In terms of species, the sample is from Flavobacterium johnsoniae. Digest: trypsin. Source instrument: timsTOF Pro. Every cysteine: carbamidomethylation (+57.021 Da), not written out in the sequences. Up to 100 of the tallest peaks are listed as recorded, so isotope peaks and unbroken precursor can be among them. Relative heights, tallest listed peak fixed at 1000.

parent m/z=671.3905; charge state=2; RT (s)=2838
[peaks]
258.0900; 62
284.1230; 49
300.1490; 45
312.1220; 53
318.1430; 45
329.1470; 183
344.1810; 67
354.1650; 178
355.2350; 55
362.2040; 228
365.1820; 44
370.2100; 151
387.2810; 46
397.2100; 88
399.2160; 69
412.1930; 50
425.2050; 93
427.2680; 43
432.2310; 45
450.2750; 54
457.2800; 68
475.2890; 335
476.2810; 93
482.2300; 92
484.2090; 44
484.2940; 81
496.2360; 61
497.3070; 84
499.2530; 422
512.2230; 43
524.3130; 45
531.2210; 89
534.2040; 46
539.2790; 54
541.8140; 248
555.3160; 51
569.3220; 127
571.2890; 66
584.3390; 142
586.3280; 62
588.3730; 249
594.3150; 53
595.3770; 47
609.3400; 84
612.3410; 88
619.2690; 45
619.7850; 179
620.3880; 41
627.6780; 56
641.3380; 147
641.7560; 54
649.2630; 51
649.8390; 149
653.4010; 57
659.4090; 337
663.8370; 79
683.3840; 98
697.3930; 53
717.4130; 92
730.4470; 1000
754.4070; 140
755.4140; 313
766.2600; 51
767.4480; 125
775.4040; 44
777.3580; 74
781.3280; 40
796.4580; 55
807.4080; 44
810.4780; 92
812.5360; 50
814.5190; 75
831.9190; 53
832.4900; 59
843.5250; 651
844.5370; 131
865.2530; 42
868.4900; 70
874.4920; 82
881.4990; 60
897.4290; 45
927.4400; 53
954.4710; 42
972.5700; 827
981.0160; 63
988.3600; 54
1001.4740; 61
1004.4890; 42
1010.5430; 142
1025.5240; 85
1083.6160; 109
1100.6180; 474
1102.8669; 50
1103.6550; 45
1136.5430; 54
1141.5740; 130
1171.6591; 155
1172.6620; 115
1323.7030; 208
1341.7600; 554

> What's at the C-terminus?
Lysine, symbol K.

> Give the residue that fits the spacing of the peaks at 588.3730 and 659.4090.
With a residue mass of 71.0371, alanine (A) matches the gap of 71.0360.

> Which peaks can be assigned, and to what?
  362.2040 y3 +QSK
  475.2890 y4 +I
  588.3730 y5 +L
  659.4090 y6 +A
  730.4470 y7 +A
  843.5250 y8 +I
  972.5700 y9 +E
  1100.6180 y10 +Q
  1171.6591 y11 +A
  586.3280 y11 2+
  370.2100 b4
  499.2530 b5 +E
  612.3410 b6 +I
  683.3840 b7 +A
  754.4070 b8 +A
  457.2800 y4-H2O
  1083.6160 y10-NH3
  541.8140 y10-H2O 2+
  482.2300 b5-NH3
  594.3150 b6-H2O
  584.3390 a6
  329.1470 AQE internal
  355.2350 LIQ internal
  1172.6620 y11 isotope

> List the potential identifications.
AVAQEIAALIQSK
ID confidence: 99%

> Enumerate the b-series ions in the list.
b4, b5, b6, b7 and b8.